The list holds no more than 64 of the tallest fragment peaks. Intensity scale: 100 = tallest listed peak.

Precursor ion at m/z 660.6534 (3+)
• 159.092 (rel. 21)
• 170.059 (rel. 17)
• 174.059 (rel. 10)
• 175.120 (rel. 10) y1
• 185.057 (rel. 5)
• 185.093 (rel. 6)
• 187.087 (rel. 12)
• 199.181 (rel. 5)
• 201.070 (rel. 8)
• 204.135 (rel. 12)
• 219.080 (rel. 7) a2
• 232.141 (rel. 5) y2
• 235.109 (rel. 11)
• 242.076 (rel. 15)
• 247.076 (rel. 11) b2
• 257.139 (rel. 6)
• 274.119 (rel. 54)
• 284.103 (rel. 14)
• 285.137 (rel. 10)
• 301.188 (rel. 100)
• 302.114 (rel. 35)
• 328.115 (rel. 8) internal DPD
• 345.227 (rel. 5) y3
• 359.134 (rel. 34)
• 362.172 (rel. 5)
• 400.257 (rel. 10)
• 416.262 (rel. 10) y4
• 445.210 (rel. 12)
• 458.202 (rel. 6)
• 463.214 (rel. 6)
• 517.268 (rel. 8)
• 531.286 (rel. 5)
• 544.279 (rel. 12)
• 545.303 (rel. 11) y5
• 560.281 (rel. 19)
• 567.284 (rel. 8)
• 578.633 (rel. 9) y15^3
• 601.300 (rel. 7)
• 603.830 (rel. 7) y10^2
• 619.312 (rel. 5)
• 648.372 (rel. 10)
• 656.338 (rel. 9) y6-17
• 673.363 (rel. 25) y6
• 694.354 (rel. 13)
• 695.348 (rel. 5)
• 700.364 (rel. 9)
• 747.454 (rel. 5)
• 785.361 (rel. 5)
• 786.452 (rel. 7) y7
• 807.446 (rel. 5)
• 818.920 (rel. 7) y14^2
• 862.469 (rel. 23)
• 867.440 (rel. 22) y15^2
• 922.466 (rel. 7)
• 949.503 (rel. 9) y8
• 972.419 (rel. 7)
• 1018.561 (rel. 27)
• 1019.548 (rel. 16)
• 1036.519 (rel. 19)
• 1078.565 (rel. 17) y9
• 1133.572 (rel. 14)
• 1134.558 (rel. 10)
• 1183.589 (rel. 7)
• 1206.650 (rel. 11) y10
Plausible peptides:
#1 MDPDDTVKEYIQEAIGR: almost certain
Modifications: none | Chemical formula: C84H134N22O31S | Calculated mass: 1978.9306 Da | Explained intensity: 22% | Cleavages seen: 12 of 16 | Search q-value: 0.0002 | Measured neutral mass: 1978.938 Da
Apparently also in the isolation window: DWGVDVFTVPGK (2+, m/z 660.34): y2 204.135, y3 301.188, b2 302.114, b3 359.134, y4 400.257, b4 458.202, y6 648.372, y8 862.469, y10 1018.561

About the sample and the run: Experimental condition: organism: Plasmodium falciparum; strain: NF54; extract: streptavidin pull-down of biotinylated proteins; method: nanoLC-MS/MS Orbitrap Exploris 480 DDA positive mode. The enzyme used for digestion was trypsin. Which fragmentation method? HCD.